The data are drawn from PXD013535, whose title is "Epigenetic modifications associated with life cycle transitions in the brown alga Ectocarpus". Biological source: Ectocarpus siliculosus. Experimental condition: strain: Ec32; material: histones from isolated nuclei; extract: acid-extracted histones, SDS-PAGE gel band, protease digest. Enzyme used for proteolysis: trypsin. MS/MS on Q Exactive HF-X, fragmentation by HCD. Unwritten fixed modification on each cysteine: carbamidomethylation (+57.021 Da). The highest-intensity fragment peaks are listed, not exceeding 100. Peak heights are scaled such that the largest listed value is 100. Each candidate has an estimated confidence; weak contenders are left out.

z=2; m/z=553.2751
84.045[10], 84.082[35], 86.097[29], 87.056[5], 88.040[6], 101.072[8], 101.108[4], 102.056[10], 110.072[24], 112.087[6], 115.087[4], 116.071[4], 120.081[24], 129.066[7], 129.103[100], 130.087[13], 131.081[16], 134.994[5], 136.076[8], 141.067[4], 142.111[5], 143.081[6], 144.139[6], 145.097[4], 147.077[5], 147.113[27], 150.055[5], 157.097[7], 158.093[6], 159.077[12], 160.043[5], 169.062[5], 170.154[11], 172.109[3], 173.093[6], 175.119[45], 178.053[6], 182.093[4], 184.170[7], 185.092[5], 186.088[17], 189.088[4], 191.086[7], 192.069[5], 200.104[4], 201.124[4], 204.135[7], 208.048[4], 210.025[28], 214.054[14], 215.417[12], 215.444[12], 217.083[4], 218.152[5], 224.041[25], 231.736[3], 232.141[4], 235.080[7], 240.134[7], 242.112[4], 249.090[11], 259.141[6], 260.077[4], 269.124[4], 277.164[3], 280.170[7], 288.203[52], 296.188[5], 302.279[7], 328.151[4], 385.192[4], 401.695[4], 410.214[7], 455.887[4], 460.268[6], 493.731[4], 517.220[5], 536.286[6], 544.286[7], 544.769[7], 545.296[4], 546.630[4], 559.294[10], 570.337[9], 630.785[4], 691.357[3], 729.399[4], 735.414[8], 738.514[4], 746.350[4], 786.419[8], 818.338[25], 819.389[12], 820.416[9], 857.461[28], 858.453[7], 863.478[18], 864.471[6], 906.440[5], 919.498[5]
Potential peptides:
* TM[Oxidation]AGGLGAAAGGR, 0.99
Mods: oxidation on M2 | Theoretical neutral mass: 1104.5346 Da | Matched intensity: 17% | Cleavages seen: 7 of 12 | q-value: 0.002 | Precursor neutral mass: 1104.536 Da | Residues whose order the peaks leave open: T1-M2, G5-L6, G7-A9, A10-G11
Ions assigned:
175.119  y1
86.097  immonium L/I
857.461  y11
249.090  b2
559.294  y7
786.419  y10
544.769  precursor-NH3++
158.093  y1-NH3
112.087  immonium R-NH3
185.092  b2-CH4SO
232.141  y2
729.399  y9
746.350  b9